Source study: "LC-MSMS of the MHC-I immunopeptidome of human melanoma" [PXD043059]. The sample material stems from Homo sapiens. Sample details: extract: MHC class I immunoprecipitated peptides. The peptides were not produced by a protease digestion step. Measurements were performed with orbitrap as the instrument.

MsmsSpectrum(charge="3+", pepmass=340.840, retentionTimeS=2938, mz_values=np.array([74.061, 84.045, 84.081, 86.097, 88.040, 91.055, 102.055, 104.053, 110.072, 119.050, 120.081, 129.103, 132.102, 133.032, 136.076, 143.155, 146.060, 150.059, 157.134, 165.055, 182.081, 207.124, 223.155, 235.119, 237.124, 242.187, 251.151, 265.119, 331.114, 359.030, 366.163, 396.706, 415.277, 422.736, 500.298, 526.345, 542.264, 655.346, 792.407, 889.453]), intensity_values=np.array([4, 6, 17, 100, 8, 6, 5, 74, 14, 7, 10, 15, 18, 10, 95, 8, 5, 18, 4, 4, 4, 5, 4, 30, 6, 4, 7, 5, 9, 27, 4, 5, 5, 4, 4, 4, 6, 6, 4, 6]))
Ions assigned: y1 +M = 150.059 | y4 +KTY = 542.264 | y5 +I = 655.346 | y6 +H = 792.407 | y6²⁺ = 396.706 | y7 +P = 889.453 | b3 +MPH = 366.163 | int PH-CO = 207.124 | int HI-CO = 223.155 | int PH = 235.119 | int TY-CO = 237.124 | int IK = 242.187 | int HI = 251.151 | int TY = 265.119 | immonium T = 74.061 | immonium K-NH3 = 84.081 | immonium L/I = 86.097 | immonium M = 104.053 | immonium H = 110.072 | immonium Y = 136.076
Call: MPHIKTYM
Certainty: almost certain
Modifications: none
Elemental formula: C46H73N11O11S2
Intensity explained: 72%
Protein's organism: Homo sapiens
Observed mass: 1019.498 Da
Stretches of unproven order: K5-Y7